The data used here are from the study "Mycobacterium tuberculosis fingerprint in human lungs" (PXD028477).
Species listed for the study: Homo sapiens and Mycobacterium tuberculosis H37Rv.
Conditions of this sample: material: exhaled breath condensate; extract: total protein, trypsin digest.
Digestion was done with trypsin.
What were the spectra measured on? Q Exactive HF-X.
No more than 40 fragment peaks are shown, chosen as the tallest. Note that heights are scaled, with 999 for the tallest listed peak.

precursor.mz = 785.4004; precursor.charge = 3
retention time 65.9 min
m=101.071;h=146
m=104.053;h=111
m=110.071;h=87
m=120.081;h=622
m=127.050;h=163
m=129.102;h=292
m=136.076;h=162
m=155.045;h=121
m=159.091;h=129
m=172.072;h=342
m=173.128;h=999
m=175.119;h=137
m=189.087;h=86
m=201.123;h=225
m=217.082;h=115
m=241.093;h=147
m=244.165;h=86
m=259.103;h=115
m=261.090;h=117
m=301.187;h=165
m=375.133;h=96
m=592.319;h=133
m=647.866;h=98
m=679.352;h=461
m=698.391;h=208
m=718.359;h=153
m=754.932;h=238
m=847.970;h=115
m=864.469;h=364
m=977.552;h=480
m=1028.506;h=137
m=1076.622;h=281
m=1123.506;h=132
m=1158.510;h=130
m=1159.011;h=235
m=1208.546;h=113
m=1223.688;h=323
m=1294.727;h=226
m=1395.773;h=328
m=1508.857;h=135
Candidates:
1. GNSEGNTWLTAFVLK[Carbamidomethyl]SFAQAR: 90%
Modified residues: carbamidomethylation on K15
Error: -0.9 ppm
Matched intensity: 61%
Bond coverage: 13 of 20
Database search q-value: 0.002
Protein: Alpha-2-macroglobulin (A2M, Q7SIH1)
Fragment ions:
- imm. Q, 101.07
- imm. F, 120.08
- b2-NH3, 155.05
- imm. W, 159.09
- b2, 172.07
- y1, 175.12
- int SE-CO, 189.09
- int SE, 217.08
- b3-H2O, 241.09
- b3, 259.10
- y5, 592.32
- y11^2, 647.87
- y6, 679.35
- y12^2, 698.39
- y13^2, 754.93
- y14^2, 847.97
- y7, 864.47
- y8, 977.55
- y9, 1076.62
- y10, 1223.69
- y11, 1294.73
- y12, 1395.77
- y13, 1508.86